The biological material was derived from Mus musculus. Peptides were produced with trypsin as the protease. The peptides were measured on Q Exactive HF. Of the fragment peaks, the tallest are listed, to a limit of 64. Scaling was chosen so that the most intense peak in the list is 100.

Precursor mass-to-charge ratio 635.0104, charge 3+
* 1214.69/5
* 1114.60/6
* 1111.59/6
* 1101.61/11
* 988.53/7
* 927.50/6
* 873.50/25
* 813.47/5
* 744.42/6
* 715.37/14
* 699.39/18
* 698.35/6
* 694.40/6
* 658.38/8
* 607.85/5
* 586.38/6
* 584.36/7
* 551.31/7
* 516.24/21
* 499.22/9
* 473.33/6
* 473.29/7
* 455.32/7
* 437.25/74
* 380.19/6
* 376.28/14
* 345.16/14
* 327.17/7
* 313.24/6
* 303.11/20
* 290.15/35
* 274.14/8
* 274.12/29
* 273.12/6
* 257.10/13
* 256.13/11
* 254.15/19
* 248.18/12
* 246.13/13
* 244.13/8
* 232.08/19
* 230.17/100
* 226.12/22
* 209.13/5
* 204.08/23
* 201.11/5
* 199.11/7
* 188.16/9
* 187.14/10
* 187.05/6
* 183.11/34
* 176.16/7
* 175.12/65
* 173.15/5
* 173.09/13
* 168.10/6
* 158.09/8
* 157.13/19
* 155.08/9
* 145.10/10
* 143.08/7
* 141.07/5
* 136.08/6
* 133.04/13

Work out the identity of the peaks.
175.12 y1 +R; 290.15 y2 +D; 516.24 y4 +PE; 873.50 y5 +K(tmt); 437.25 y5++; 988.53 y6 +D; 1101.61 y7 +L; 551.31 y7++; 1214.69 y8 +I; 607.85 y8++; 658.38 y9++ +T; 744.42 y11++ +TA; 274.12 b2 +LC(cam); 345.16 b3 +A; 694.40 b11++; 158.09 y1-NH3; 273.12 y2-NH3; 499.22 y4-NH3; 246.13 a2; 226.12 int AAT-H2O; 244.13 int AAT; 256.13 int TAT-H2O; 274.14 int TAT; 303.11 int C(cam)AA; 584.36 int K(tmt)PE; 586.38 int LDK(tmt); 699.39 int DK(tmt)PE; 133.04 imm(C(cam)); 230.17 cleaved tag

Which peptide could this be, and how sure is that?
LC(cam)AATATILDK(tmt)PEDR
Certainty: very high
Other candidates: none found

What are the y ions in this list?
y1, y2, y4, y5, y6, y7, y8, y9 and y11.